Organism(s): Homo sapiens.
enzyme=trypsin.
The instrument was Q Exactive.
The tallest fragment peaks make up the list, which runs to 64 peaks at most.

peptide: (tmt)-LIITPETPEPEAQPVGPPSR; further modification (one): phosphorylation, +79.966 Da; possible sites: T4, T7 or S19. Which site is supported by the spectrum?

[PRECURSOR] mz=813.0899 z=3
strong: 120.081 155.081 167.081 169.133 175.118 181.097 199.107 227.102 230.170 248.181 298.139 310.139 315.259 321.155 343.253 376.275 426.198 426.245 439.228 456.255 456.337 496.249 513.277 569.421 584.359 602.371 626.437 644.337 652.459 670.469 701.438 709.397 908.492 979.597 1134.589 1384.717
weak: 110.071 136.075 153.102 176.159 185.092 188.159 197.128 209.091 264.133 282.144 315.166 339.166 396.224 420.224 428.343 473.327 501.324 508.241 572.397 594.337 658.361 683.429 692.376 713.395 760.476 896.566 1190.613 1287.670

The fragment evidence, b4 at 670.469 and b6 at 896.566, agrees with T7 but not with T4. Ion evidence (y5 at 513.277, y7 at 709.397 and y11 at 1134.589) fits T7, not S19. Modification site T7, peptide (tmt)-LIITPET(ph)PEPEAQPVGPPSR.

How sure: 99%
Identified fragments:
155.081,int. GP
167.081,int. PS-H2O
169.133,int. PV-CO
175.118,y1
181.097,int. TP-H2O
185.092,int. PS
197.128,int. PV
199.107,int. TP
209.091,int. PE-H2O
227.102,int. PE
230.170,intact tag
264.133,int. PPS-H2O
282.144,int. PPS
298.139,int. PEA
315.259,a1
339.166,int. GPPS
343.253,b1
396.224,int. AQPV
426.198,int. PEAQ
428.343,a2
439.228,y4-NH3
456.255,y4
456.337,b2
496.249,y5-NH3
513.277,y5
569.421,b3
594.337,y6-H2O
652.459,b4-H2O
670.469,b4
692.376,y7-NH3
709.397,y7
896.566,b6
908.492,y9
979.597,b7-H3PO4
1134.589,y11